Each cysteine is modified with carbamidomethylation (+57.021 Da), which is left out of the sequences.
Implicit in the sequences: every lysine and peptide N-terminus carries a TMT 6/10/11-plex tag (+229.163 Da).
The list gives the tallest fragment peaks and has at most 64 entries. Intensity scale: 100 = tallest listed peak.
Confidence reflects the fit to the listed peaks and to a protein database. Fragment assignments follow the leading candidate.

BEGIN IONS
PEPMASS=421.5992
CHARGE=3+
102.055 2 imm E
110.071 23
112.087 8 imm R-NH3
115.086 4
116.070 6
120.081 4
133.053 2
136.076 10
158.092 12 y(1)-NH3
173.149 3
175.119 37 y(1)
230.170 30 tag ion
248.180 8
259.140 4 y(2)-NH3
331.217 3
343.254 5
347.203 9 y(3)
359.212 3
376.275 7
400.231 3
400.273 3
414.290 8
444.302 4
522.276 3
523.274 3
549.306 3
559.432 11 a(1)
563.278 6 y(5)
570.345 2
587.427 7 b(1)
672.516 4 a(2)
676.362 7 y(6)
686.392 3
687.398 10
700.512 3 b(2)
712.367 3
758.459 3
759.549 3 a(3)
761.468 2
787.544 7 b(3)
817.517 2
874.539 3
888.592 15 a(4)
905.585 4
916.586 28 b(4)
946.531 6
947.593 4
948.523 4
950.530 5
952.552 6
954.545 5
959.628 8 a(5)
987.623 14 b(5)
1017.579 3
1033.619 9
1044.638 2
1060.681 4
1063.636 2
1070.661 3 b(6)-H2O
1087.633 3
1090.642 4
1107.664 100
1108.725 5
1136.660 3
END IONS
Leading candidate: KLSEATR - 99%
Mods: only the fixed ones; Formula: C49[13C]8H101N13[15N]2O16; Monoisotopic mass: 1261.7760 Da; Error: -0.2 ppm; Share of listed intensity explained: 42%; Bonds covered: 6 of 6; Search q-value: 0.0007; Protein match: COP9 signalosome complex subunit 1 (GPS1, Q13098); Neutral mass: 1261.776 Da; Order not fixed by the main ion series: none

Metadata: The sample derives from Homo sapiens. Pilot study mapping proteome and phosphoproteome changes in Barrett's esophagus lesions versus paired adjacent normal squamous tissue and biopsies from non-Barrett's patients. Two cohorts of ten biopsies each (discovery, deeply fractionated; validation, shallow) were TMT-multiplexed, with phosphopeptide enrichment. Enzyme used for proteolysis: trypsin. The experiment used Q Exactive HF-X as its mass spectrometer. Fragment m/z values are singly charged equivalents where a charge could be assigned, and as recorded otherwise.